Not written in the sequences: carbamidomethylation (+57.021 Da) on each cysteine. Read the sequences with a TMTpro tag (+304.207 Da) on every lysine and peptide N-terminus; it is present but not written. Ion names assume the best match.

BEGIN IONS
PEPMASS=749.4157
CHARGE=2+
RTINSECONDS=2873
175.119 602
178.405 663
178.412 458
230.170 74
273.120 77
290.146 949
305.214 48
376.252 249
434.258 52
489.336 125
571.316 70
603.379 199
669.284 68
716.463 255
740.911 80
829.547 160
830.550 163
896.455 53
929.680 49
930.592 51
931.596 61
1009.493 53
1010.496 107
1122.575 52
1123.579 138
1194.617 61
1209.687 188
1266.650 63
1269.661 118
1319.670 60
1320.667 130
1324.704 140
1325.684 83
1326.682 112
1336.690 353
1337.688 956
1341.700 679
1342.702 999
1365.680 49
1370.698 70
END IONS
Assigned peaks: y1 +R 175.119, y2 +D 290.146, y5 +TYD 669.284, y8 +NLI 1009.493, y9 +I 1122.575, b1 +A 376.252, b2 +I 489.336, b3 +N 603.379, b4 +L 716.463, b5 +I 829.547, b6 +T 930.592, y2-NH3 273.120, intact tag 305.214, b5 iso1 830.550
Proposed peptides:
#1 AINLITYDDR, 0.99
Modified residues: only the fixed ones
Calculated mass: 1496.8159 Da
Share of listed intensity explained: 34%
Bonds covered: 8 of 9
Protein match: Probable ATP-dependent RNA helicase DDX6 (DDX6, P26196)
Residues: 434-443
Protein's organism: Homo sapiens
Precursor neutral mass: 1496.817 Da
Termini: one end was not made by the enzyme

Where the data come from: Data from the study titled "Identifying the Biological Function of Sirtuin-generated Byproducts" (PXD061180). Material from Homo sapiens was analysed. Recorded for this sample: strain: HCT116; material: cell lysate; extract: soluble fraction after 48-58 °C heat gradient; multiplexed treatments: water control, O-acetyl-ADP-ribose, ADP-ribose, nicotinamide, NAD, AMP (1 mM each). The protease here was trypsin. The fragmentation method was HCD, and the measurements were made on Orbitrap Fusion Lumos.